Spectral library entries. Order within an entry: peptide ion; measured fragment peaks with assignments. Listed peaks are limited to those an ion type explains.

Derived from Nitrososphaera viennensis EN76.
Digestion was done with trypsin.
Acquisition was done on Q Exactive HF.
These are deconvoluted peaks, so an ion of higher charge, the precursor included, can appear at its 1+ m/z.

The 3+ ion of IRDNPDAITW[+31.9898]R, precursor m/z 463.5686
175.119 Th / 50 [y(1)];
213.087 Th / 16 [int. PD];
284.124 Th / 5 [int. PDA];
385.219 Th / 6 [b(3)];
393.189 Th / 10 [y(2)];
471.267 Th / 6 [a(4)];
476.225 Th / 18 [y(3)-H2O];
482.235 Th / 14 [b(4)-NH3];
494.235 Th / 66 [y(3)];
499.262 Th / 100 [b(4)];
589.304 Th / 6 [y(4)-H2O];
607.319 Th / 28 [y(4)];
660.348 Th / 6 [y(5)-H2O];
678.357 Th / 39 [y(5)];
711.341 Th / 63 [b(6)];
782.378 Th / 46 [b(7)];
793.383 Th / 8 [y(6)]
Confidence: 90%

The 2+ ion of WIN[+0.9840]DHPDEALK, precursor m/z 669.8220
129.102 Th / 43 [y(1)-H2O];
130.086 Th / 29 [y(1)-NH3];
147.113 Th / 45 [y(1)];
159.092 Th / 41 [immonium W];
260.197 Th / 15 [y(2)];
272.176 Th / 100 [a(2)];
460.276 Th / 15 [y(4)];
672.356 Th / 74 [y(6)];
809.416 Th / 53 [y(7)];
1039.470 Th / 72 [y(9)];
1062.425 Th / 18 [b(9)-NH3];
1079.444 Th / 18 [b(9)];
1152.554 Th / 29 [y(10)];
1338.635 Th / 40 [p]
Confidence: 95%

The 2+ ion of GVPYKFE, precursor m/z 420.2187
70.066 Th / 68 [immonium P];
72.081 Th / 34 [immonium V];
84.081 Th / 7 [immonium K-NH3];
120.081 Th / 11 [immonium F];
129.102 Th / 95 [a(2)];
148.060 Th / 5 [y(1)];
157.097 Th / 16 [b(2)];
295.128 Th / 6 [y(2)];
389.216 Th / 8 [int. PYK];
423.223 Th / 17 [y(3)];
536.285 Th / 7 [int. PYKF];
586.285 Th / 20 [y(4)];
683.339 Th / 100 [y(5)]
Confidence: 95%